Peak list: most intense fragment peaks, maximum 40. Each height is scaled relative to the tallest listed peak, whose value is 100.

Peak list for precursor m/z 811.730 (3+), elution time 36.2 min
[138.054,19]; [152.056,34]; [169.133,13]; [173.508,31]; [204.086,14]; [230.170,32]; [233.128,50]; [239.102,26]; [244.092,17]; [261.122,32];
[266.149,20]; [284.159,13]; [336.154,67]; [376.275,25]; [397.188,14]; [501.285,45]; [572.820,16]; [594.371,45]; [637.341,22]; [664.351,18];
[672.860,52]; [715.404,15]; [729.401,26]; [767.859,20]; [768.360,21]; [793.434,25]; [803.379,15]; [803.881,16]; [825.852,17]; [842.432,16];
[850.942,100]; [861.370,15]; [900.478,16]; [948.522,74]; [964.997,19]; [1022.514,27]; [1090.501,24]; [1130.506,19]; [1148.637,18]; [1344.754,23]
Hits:
#1 (+229.16)-GEEQNK(+229.16)EALQDVEDENQ 99%
Modified residues: a TMT 6/10/11-plex tag on the N-terminus and a TMT 6/10/11-plex tag on K6 | Matched intensity: 38% | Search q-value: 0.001 | Specificity: one end was not made by the enzyme | Order taken from the database: G1-K6, N16-Q17
Peak assignments:
[138.054,19] = unassigned; [152.056,34] = unassigned; [169.133,13] = unassigned; [173.508,31] = unassigned; [204.086,14] = unassigned; [230.170,32] = tag ion; [233.128,50] = unassigned; [239.102,26] = unassigned; [244.092,17] = y2-NH3; [261.122,32] = y2;
[266.149,20] = unassigned; [284.159,13] = unassigned; [336.154,67] = unassigned; [376.275,25] = unassigned; [397.188,14] = unassigned; [501.285,45] = unassigned; [572.820,16] = b6 2+; [594.371,45] = unassigned; [637.341,22] = b7 2+; [664.351,18] = b8-NH3 2+;
[672.860,52] = b8 2+; [715.404,15] = unassigned; [729.401,26] = b9 2+; [767.859,20] = unassigned; [768.360,21] = unassigned; [793.434,25] = b10 2+; [803.379,15] = unassigned; [803.881,16] = unassigned; [825.852,17] = unassigned; [842.432,16] = b11-NH3 2+;
[850.942,100] = b11 2+; [861.370,15] = unassigned; [900.478,16] = b12 2+; [948.522,74] = unassigned; [964.997,19] = b13 2+; [1022.514,27] = b14 2+; [1090.501,24] = unassigned; [1130.506,19] = unassigned; [1148.637,18] = unassigned; [1344.754,23] = unassigned

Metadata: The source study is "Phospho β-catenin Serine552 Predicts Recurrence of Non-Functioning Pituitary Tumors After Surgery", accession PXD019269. Species of origin: Homo sapiens. Recorded for this sample: material: pituitary tumour tissue; clinical group: non-functioning pituitary tumour; extract: TiO2 phosphopeptide enrichment; tmt channels: non-invasive/non-recurrent (126), invasive (127, 129), recurrent (130); fraction: bRPLC fraction 3. Proteins were subjected to digestion with trypsin. MS/MS on LTQ Orbitrap, fragmentation by HCD.